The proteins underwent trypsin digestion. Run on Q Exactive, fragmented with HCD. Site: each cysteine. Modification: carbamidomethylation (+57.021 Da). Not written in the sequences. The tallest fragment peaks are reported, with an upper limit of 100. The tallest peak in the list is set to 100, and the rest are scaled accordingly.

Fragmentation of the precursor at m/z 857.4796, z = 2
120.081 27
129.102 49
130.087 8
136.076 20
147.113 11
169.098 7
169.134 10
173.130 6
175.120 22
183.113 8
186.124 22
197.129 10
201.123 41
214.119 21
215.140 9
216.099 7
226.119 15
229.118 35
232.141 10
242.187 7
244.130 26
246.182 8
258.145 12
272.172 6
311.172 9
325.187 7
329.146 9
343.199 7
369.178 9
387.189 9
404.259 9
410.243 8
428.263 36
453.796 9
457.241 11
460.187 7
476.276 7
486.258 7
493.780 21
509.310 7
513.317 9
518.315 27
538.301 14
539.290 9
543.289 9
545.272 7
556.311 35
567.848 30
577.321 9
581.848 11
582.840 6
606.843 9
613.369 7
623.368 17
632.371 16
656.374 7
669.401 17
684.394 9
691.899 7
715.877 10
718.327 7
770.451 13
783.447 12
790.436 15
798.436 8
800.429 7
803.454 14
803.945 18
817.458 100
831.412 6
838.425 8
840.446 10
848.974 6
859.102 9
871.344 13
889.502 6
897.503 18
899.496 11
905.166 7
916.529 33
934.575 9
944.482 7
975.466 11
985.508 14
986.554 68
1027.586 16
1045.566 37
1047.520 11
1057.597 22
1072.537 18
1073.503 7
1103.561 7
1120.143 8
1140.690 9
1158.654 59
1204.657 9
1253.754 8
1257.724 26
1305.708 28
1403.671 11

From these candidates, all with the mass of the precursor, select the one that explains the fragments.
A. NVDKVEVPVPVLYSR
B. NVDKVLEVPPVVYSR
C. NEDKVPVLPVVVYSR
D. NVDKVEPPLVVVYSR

Answer: B (NVDKVLEVPPVVYSR).

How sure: 99%
Labelled peaks: 817.458 is y_7+ | 1158.654 is y_10+ | 1045.566 is y_9+ | 556.311 is b_5+ | 916.529 is y_8+ | 1257.724 is y_11+ | 186.124 is a_2+ | 175.120 is y_1+ | 214.119 is b_2+ | 136.076 is Imm-Y | 897.503 is b_8+ | 669.401 is b_6+ | 538.301 is b_5-H2O+ | 457.241 is b_4+ | 899.496 is y_8-NH3+ | 329.146 is b_3+ | 798.436 is b_7+ | 343.199 is internal VDK | 800.429 is y_7-NH3+ | 848.974 is precursor-NH3++